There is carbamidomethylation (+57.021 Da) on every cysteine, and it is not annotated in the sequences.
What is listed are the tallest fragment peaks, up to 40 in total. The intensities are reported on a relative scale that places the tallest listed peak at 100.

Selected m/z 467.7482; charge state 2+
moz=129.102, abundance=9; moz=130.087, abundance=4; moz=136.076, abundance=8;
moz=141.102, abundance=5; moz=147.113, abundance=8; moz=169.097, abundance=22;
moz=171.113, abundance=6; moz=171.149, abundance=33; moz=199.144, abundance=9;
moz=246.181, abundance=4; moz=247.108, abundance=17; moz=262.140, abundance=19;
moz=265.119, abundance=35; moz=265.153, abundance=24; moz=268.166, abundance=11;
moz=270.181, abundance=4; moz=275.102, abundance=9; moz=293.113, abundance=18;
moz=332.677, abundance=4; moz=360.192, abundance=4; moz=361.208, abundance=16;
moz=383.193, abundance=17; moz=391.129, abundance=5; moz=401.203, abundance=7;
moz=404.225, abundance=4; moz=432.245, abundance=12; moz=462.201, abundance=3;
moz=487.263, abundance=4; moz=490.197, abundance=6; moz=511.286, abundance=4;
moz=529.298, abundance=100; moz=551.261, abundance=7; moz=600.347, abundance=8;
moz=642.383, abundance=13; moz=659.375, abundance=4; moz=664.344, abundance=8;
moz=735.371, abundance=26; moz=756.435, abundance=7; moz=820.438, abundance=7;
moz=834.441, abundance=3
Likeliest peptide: EYIPAVDK - 99%
PTMs: none
Monoisotopic mass: 933.4807 Da
Explained intensity: 66%
Protein match: Elongation factor G 2 (fusA2, Q2SU24)
Order not shown by the fragments: E1-Y2
Assigned peaks: 129.102 (y1-H2O) | 130.087 (y1-NH3) | 136.076 (imm. Y) | 141.102 (internal PA-CO) | 147.113 (y1) | 169.097 (internal PA) | 171.113 (internal AV) | 262.140 (y2) | 265.119 (a2) | 265.153 (y5++) | 268.166 (internal PAV) | 275.102 (b2-H2O) | 293.113 (b2) | 361.208 (y3) | 383.193 (internal PAVD) | 432.245 (y4) | 511.286 (y5-H2O) | 529.298 (y5) | 642.383 (y6)

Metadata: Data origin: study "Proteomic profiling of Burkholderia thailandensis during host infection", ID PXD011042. The study covers Homo sapiens and Burkholderia thailandensis. Experimental condition: extract: total lysate (input); fraction: gel band 9. Protein digestion was performed with trypsin. Acquisition was done on Q Exactive.